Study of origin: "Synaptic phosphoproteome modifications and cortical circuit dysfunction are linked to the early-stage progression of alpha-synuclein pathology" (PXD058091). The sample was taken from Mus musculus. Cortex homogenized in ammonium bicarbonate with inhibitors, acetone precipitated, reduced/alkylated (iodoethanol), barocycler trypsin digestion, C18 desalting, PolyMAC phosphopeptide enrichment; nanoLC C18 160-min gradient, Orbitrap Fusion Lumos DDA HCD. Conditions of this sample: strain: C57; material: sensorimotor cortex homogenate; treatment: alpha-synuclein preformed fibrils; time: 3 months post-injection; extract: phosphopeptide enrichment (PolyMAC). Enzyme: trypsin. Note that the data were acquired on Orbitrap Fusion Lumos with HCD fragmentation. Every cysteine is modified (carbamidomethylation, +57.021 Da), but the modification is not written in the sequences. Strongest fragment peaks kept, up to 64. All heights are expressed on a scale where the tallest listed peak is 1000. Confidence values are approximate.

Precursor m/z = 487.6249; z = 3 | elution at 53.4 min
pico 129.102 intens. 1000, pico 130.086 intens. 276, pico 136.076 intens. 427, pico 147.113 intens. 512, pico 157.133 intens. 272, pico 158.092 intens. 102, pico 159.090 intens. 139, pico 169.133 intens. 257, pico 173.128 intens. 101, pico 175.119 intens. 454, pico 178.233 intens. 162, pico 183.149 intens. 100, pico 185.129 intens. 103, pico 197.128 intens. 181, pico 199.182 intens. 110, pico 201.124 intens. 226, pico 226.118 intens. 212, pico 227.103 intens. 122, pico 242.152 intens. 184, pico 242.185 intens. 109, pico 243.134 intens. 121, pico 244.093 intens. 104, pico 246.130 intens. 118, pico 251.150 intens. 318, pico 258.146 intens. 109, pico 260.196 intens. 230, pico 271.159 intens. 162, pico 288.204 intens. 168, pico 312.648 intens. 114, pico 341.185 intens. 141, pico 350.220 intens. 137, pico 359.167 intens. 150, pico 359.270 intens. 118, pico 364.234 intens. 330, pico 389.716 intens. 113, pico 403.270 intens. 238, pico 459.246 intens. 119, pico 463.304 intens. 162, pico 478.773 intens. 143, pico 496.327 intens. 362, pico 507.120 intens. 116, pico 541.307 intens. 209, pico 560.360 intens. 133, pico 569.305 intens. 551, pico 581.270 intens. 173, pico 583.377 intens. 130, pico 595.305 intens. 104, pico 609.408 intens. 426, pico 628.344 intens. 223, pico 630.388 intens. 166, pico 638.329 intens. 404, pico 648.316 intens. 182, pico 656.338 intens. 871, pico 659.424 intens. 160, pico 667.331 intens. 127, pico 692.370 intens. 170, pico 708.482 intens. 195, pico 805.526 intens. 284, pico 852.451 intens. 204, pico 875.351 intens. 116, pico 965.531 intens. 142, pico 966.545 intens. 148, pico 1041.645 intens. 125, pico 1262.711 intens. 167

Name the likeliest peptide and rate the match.
#1 DSRPLSPVLHLVK, 98%

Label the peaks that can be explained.
147.113 y1 +K
359.270 y3 +LV
496.327 y4 +H
609.408 y5 +L
708.482 y6 +V
805.526 y7 +P
403.270 y7^2+
359.167 b3 +DSR
569.305 b5 +PL
656.338 b6 +S
852.451 b8 +PV
965.531 b9 +L
129.102 y1-18
130.086 y1-17
638.329 b6-18
541.307 a5
628.344 a6
350.220 int(VLH)
364.234 int(LHL)
463.304 int(VLHL)
560.360 int(PVLHL)
659.424 int(PVLHLV)

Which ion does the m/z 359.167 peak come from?
The annotation at m/z 359.167 is b3, which stands for the first 3 residues (DSR), charge 1+.

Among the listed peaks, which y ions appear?
y1, y3, y4, y5, y6 and y7.

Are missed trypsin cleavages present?
No missed sites.

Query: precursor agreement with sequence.
Theoretical m/z 487.6243; mass error +1.2 ppm.